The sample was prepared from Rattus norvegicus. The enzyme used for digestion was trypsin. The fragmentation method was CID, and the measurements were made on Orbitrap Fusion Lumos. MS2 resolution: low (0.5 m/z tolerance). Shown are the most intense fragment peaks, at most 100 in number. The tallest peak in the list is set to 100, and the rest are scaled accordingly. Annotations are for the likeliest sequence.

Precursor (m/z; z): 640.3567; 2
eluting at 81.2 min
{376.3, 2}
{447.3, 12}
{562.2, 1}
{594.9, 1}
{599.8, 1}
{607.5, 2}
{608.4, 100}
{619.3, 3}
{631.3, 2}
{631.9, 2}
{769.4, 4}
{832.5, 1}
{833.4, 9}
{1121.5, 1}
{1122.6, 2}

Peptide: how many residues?
Length: 8 residues.

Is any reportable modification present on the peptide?
Yes, as follows: a TMT 6/10/11-plex tag on the N-terminus, oxidation on M2 and a TMT 6/10/11-plex tag on K8.

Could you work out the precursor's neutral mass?
First m/z − 1.00728, then × 2: 1278.699 Da.

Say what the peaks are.
376.3 y1 +K(tmt), 447.3 y2 +A, 619.3 y4 +GD, 833.4 b6, 631.3 precursor-H2O++

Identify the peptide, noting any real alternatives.
(tmt)-AM(ox)NVGDAK(tmt)
Conf.: 99%

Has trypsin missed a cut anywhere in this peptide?
No, none.

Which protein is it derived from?
Catechol O-methyltransferase (Comt, P22734), residues 82 to 89.

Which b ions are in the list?
b6.

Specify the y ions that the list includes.
y1, y2 and y4.